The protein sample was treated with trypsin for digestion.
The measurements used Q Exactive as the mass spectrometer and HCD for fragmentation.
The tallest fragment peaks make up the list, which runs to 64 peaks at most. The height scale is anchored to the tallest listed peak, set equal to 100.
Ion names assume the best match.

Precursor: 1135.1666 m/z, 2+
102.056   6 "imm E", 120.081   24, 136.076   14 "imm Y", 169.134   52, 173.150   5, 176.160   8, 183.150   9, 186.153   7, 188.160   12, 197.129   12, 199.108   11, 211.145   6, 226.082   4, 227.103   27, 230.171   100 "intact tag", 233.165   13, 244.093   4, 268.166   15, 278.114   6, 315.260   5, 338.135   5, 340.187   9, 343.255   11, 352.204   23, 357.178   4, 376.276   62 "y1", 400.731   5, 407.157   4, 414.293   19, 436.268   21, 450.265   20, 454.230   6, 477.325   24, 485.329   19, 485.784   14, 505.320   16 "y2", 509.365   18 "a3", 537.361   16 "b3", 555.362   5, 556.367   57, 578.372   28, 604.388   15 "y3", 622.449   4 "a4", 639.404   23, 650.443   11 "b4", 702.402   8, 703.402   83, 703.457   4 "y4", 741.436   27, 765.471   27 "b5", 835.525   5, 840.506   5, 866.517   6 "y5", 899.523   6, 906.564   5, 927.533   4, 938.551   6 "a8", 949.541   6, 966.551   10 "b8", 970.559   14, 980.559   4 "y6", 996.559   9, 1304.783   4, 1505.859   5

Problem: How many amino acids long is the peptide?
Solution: Peptide length = 17 residues.

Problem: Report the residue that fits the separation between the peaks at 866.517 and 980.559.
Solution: They sit 114.042 apart, and that matches asparagine (N) (residue mass 114.043).

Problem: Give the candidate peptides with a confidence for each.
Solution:
1. (tmt)-PPIIDGGSPIINYVVEK(tmt) (prob. 0.99)

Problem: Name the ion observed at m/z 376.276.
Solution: The ion at m/z 376.276 is y1, corresponding to the last residue (K), charge 1+.

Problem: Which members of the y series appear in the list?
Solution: y1, y2, y3, y4, y5 and y6.